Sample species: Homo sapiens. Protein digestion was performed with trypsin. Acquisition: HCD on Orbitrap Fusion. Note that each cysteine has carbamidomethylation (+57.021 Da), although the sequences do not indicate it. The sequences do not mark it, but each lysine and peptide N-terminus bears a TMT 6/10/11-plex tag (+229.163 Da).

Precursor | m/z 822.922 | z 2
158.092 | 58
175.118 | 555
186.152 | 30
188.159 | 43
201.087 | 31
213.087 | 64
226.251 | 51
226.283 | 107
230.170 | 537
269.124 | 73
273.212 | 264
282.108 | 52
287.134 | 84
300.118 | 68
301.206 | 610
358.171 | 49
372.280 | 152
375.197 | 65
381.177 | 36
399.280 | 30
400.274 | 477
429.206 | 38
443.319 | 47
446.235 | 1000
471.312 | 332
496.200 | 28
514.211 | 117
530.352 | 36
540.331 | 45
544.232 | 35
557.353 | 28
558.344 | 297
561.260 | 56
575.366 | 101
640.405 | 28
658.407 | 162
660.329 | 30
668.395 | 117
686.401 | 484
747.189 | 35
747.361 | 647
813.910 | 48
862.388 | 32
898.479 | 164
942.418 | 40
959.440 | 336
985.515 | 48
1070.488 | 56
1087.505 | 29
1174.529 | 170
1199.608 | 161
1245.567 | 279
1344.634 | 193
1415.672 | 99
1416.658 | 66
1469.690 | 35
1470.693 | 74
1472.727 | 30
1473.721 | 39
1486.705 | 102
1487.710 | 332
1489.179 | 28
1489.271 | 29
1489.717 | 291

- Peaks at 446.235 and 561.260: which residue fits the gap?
  The difference is 115.025, which corresponds to aspartate (D), residue mass 115.027.

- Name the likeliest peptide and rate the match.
  AVASQPDSVDAAER [almost certain]

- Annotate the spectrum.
  175.118 y1
375.197 y3
446.235 y4
561.260 y5
660.329 y6
747.361 y7
862.388 y8
959.440 y9
1087.505 y10
1174.529 y11
1245.567 y12
1344.634 y13
301.206 b1
400.274 b2
471.312 b3
558.344 b4
686.401 b5
898.479 b7
985.515 b8
1199.608 b10
158.092 y1-NH3
287.134 y2-NH3
358.171 y3-NH3
429.206 y4-NH3
544.232 y5-NH3
942.418 y9-NH3
540.331 b4-H2O
668.395 b5-H2O
273.212 a1
372.280 a2
443.319 a3
530.352 a4
658.407 a5
813.910 p-H2O++
201.087 internal AE
213.087 internal PD
282.108 internal PDS-H2O
300.118 internal PDS
514.211 internal PDSVD
230.170 intact tag

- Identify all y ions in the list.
  y1, y3, y4, y5, y6, y7, y8, y9, y10, y11, y12 and y13.

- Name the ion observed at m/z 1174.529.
  m/z 1174.529 is identified as y11, representing the last 11 residues (SQPDSVDAAER), charge 1+.